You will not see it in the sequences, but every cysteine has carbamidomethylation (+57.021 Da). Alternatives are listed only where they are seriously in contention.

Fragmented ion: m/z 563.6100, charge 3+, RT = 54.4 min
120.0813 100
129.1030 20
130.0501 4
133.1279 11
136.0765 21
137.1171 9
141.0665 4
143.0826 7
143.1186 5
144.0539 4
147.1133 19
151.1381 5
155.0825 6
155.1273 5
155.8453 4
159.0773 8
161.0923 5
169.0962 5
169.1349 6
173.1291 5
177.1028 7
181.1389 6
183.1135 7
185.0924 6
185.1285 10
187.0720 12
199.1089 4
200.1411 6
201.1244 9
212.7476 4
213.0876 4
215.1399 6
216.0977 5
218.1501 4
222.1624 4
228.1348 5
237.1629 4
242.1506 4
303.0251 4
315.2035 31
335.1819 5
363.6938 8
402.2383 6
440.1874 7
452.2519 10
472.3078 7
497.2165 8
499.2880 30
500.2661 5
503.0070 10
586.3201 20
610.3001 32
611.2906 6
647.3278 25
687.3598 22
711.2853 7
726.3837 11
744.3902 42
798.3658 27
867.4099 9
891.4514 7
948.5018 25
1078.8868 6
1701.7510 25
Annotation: 147.1133 -> y1; 218.1501 -> y2; 315.2035 -> y3; 402.2383 -> y4; 499.2880 -> y5; 586.3201 -> y6; 687.3598 -> y7; 744.3902 -> y8; 891.4514 -> y9; 440.1874 -> b4; 497.2165 -> b5; 610.3001 -> b6; 798.3658 -> b8; 129.1030 -> y1-H2O; 200.1411 -> y2-H2O; 201.1244 -> y2-NH3; 335.1819 -> y7-H2O++; 726.3837 -> y8-H2O; 363.6938 -> y8-H2O++; 141.0665 -> int(GT-H2O); 159.0773 -> int(GT); 169.0962 -> int(PA); 185.0924 -> int(SP); 120.0813 -> immonium F
Hits:
1. SSHQGLMGFGTSPSPAK (prob. 0.99)
Mods: none
Formula: C72H113N21O24S
Theoretical neutral mass: 1687.7988 Da
From protein: Serine/threonine-protein kinase mTOR (MTOR, P42345)
Protein's organism: Homo sapiens

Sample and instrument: Species: Homo sapiens. Sample details: material: cultured cells; fraction: HILIC fraction 12. The technique used to fragment the peptides was HCD.